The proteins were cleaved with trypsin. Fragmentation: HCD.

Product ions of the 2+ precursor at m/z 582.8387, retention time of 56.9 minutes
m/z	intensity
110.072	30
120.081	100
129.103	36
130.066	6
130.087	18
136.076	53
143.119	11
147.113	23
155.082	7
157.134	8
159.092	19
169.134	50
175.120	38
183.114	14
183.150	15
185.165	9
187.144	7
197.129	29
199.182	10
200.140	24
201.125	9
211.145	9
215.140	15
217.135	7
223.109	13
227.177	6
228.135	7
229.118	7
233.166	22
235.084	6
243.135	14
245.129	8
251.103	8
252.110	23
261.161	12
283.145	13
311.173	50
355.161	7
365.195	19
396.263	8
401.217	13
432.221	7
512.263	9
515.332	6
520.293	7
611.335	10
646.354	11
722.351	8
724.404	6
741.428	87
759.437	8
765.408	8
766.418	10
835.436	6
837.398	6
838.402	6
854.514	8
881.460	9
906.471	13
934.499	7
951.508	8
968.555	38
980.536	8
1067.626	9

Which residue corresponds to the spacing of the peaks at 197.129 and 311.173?
Peak-to-peak difference 114.044; matches asparagine (N), residue mass 114.043.

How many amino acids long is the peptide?
It contains 10 residues.

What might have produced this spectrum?
PVNIPEQVLR (0.99)

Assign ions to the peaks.
169.134 a2 | 175.120 y1 | 197.129 b2 | 311.173 b3 | 355.161 internal PEQ | 515.332 y4 | 724.404 y6-NH3 | 741.428 y6 | 854.514 y7 | 968.555 y8 | 1067.626 y9

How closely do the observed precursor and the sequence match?
Since the calculated m/z is 582.8404, the error works out to -2.9 ppm.

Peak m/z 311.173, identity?
You are looking at b3 at m/z 311.173, which corresponds to the first 3 residues (PVN), charge 1+.

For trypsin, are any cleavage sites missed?
None were missed.

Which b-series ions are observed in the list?
b2 and b3.